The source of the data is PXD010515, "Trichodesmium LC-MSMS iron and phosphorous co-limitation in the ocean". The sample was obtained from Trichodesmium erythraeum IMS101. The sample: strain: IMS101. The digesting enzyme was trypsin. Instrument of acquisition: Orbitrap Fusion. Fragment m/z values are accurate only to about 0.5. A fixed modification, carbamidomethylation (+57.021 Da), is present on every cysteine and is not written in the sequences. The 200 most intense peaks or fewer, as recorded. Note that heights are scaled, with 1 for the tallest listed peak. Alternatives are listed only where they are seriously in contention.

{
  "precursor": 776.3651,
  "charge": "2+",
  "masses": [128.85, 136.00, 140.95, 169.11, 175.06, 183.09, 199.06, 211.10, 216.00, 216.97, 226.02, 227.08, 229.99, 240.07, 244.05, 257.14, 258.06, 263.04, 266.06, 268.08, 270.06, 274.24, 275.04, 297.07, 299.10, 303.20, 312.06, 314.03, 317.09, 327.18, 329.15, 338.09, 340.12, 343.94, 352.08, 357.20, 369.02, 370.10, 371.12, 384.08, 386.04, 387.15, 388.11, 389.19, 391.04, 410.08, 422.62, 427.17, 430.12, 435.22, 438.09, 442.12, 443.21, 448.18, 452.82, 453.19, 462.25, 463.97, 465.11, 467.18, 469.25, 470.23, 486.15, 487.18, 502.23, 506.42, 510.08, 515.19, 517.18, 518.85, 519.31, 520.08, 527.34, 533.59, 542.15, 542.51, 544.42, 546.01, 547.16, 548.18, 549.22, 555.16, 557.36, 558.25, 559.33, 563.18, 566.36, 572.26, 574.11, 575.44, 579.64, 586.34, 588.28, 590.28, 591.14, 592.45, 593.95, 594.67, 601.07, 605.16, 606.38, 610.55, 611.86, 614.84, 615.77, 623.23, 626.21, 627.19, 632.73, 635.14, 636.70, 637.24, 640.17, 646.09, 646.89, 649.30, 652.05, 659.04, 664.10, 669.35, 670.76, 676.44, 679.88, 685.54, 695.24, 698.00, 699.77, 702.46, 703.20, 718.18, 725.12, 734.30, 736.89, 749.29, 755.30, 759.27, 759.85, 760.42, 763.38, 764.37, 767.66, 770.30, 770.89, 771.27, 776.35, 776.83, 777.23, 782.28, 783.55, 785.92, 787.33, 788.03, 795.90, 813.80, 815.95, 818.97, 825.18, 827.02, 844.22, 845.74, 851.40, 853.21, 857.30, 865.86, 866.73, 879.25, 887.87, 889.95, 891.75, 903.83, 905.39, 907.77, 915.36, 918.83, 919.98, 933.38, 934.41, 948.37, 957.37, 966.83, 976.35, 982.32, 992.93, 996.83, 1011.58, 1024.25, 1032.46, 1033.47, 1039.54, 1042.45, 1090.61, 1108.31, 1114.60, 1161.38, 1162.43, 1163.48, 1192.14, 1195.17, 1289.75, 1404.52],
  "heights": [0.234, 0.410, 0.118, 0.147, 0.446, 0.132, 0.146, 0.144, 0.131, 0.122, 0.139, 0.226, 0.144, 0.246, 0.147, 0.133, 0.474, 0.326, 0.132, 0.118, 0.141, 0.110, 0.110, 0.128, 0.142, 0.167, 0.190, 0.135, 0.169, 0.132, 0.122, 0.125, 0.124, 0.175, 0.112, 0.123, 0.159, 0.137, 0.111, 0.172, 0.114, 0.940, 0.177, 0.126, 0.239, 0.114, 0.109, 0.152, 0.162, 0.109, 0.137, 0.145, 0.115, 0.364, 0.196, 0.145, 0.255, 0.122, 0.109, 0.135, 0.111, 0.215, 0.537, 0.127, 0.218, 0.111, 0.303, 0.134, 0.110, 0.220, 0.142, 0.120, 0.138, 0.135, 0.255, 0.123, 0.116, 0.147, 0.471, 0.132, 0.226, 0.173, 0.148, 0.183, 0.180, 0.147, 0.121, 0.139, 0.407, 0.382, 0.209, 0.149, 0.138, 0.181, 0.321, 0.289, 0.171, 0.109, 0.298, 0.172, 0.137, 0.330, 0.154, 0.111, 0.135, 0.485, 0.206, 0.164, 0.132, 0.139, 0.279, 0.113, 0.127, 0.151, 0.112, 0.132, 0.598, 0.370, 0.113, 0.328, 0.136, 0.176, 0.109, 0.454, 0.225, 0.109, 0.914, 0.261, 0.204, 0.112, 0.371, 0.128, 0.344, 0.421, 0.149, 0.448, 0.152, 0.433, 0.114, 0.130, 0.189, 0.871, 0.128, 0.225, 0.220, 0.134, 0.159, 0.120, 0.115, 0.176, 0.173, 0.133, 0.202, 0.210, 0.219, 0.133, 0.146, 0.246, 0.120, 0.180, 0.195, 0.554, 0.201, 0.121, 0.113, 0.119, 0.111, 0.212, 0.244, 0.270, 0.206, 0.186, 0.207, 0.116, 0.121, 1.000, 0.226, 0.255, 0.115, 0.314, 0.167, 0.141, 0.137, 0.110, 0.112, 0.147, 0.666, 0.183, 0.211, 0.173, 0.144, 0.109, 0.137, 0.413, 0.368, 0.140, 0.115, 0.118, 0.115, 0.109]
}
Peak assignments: y1 175.06, y3 387.15, y4 486.15, y5 623.23, y6 770.30, y7 933.38, y8 1032.46, y9 1161.38, y11 1404.52, b2 263.04, b3 391.04, b4 520.08, b6 782.28, imm. Y 136.00, y3+i 388.11, y4+i 487.18, y7+i 934.41, y8+i 1033.47, y9+i 1162.43
Rank 1: FDQEVYFHVPDR, almost certain
Monoisotopic mass: 1550.7154 Da | Error: +0.2 ppm | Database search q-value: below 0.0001 | Source protein: Vesicle-fusing ATPase (Tery_2337, Q112L7) | Protein positions: 264-275 | Observed mass: 1550.716 Da | Residues whose order the peaks leave open: P10-D11